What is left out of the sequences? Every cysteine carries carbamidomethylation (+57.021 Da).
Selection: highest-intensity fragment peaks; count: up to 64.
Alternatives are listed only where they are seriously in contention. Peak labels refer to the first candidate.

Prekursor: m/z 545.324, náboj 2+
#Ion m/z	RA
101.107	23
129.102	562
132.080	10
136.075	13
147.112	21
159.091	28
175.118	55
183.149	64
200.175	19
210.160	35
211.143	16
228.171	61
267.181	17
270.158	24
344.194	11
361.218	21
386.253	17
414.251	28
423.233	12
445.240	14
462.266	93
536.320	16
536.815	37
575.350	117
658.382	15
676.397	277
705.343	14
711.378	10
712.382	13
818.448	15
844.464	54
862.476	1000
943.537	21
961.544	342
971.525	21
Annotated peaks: 175.118 is y1 | 361.218 is y3 | 462.266 is y4 | 575.350 is y5 | 676.397 is y6 | 862.476 is y7 | 961.544 is y8 | 228.171 is b2 | 414.251 is b3 | 344.194 is y3-NH3 | 445.240 is y4-NH3 | 658.382 is y6-H2O | 844.464 is y7-H2O | 423.233 is y7-NH3^2 | 943.537 is y8-H2O | 210.160 is b2-H2O | 211.143 is b2-NH3 | 101.107 is a1 | 200.175 is a2 | 386.253 is a3 | 536.320 is p-H2O^2 | 536.815 is p-NH3^2 | 159.091 is imm(W)
Ranked matches: {"KVWTITSVR": "99%"}
Mods: none; Bond coverage: 7 of 8; Precursor neutral mass: 1088.633 Da; Order taken from the database: S7-V8

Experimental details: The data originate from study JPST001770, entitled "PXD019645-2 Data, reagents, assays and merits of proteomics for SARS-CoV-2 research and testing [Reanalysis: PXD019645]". Protease used: trypsin. These spectra were measured on Orbitrap Fusion Lumos.